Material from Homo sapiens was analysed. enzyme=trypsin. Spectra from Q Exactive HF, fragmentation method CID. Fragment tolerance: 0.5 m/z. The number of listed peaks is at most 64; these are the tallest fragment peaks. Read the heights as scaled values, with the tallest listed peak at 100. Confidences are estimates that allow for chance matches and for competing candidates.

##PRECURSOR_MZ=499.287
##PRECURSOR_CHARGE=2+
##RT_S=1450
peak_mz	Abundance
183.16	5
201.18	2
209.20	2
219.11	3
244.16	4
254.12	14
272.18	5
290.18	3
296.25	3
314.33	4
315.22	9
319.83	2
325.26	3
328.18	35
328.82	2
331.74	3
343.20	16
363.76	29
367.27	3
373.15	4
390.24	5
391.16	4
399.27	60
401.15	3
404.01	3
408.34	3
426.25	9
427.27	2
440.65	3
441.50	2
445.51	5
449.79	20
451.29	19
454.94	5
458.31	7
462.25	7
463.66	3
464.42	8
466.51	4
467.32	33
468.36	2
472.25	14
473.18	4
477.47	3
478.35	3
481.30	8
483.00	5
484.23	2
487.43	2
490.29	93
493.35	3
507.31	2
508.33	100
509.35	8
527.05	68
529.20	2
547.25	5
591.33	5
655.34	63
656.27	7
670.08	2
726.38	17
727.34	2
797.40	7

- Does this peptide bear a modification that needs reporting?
  Yes, as follows: oxidation on M5 and a TMTpro tag on K7.

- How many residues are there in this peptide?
  Residue count: 7.

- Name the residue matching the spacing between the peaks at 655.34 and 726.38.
  Difference 71.04, in line with alanine (A) (residue mass 71.04).

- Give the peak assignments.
  - y1, 451.29
- y2, 508.33
- y3, 655.34
- y4, 726.38
- y4++, 363.76
- y5, 797.40
- y5++, 399.27
- y6++, 449.79
- b2, 201.18
- b3, 272.18
- b4, 343.20
- b6, 547.25
- b2-H2O, 183.16
- b3-H2O, 254.12
- b5-H2O, 472.25
- b6-H2O, 529.20
- a3, 244.16
- a4, 315.22
- a5, 462.25
- b5-H2O 13C, 473.18
- y2 13C, 509.35
- y3 13C, 656.27
- y4 13C, 727.34

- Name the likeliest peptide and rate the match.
  VTAAM(ox)GK(tmtpro) [0.99]

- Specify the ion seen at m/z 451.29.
  m/z 451.29: y1, the last residue (K), charge 1+.

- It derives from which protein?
  Large ribosomal subunit protein eL27 (RPL27, P61353), residues 53 to 59.